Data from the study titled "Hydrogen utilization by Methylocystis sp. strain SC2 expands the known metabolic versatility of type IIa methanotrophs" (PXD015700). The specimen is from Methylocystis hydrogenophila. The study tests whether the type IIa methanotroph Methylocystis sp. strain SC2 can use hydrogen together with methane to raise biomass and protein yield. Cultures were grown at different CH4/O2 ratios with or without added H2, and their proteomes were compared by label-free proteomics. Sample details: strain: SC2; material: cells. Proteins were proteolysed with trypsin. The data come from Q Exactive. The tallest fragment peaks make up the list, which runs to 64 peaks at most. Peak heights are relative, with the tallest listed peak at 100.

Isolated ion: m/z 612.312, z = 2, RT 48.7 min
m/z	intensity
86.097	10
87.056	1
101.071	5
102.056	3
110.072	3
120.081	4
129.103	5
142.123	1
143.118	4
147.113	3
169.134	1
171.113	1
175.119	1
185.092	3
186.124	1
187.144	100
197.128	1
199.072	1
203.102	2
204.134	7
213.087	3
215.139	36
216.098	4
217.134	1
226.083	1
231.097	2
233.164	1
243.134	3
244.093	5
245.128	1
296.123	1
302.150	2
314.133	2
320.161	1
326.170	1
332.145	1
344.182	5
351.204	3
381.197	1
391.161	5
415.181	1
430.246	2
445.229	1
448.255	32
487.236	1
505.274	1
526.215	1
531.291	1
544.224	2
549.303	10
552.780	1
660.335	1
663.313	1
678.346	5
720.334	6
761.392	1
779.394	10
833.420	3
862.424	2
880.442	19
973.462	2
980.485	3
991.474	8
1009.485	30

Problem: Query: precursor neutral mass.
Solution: That works out to 1222.609 Da: (m/z − 1.00728) × 2.

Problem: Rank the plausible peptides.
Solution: TLETTETPFGK (99%)

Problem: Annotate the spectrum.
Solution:
- 86.097: immonium L/I
- 102.056: immonium E
- 120.081: immonium F
- 129.103: y(1)-H2O
- 147.113: y(1)
- 185.092: int. TT-H2O
- 186.124: y(2)-H2O
- 187.144: a(2)
- 197.128: b(2)-H2O
- 203.102: int. TT
- 204.134: y(2)
- 213.087: int. ET-H2O
- 215.139: b(2)
- 217.134: int. PF-CO
- 231.097: int. ET
- 243.134: int. LE
- 245.128: int. PF
- 302.150: int. PFG
- 314.133: int. ETT-H2O
- 326.170: b(3)-H2O
- 332.145: int. ETT
- 344.182: b(3)
- 351.204: y(3)
- 381.197: y(7)-H2O++
- 430.246: y(4)-H2O
- 445.229: b(4)
- 448.255: y(4)
- 531.291: y(5)-H2O
- 549.303: y(5)
- 552.780: y(10)-H2O++
- 660.335: y(6)-H2O
- 678.346: y(6)
- 779.394: y(7)
- 862.424: y(8)-H2O
- 880.442: y(8)
- 991.474: y(9)-H2O
- 1009.485: y(9)
Probably mixed in: NEFIGGC[Carbamidomethyl]DIAK, charge 2, m/z 612.29; its peaks: b(2) 244.093, b(3) 391.161, y(6) 663.313, y(7) 720.334, y(8) 833.420, y(9) 980.485